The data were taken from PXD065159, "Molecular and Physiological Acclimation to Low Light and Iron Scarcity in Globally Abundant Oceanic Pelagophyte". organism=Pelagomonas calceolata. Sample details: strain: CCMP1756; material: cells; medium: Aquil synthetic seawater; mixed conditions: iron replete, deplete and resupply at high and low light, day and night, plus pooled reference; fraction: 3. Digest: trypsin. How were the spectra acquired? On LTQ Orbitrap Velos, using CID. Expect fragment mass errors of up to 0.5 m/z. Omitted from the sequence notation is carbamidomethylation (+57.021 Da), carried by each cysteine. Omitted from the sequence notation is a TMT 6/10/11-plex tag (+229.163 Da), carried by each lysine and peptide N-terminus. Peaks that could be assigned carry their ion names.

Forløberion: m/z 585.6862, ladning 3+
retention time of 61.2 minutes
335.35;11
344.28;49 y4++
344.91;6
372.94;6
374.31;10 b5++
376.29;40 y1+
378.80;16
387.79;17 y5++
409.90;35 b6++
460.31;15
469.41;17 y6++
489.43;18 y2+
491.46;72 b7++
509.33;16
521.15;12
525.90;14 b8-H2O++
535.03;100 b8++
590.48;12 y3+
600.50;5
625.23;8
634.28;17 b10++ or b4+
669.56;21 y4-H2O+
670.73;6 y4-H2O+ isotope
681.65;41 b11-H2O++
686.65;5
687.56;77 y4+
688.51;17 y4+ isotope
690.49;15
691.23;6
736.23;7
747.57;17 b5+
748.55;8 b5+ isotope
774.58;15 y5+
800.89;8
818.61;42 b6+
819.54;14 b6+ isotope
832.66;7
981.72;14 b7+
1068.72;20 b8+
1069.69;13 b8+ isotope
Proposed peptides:
#1 FVSAIAYSPTLK (99%)
Monoisotopic mass: 1754.0384 Da; Mass error: -0.9 ppm; Matched intensity: 83%; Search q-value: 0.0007; Order not fixed by the main ion series: F1-I5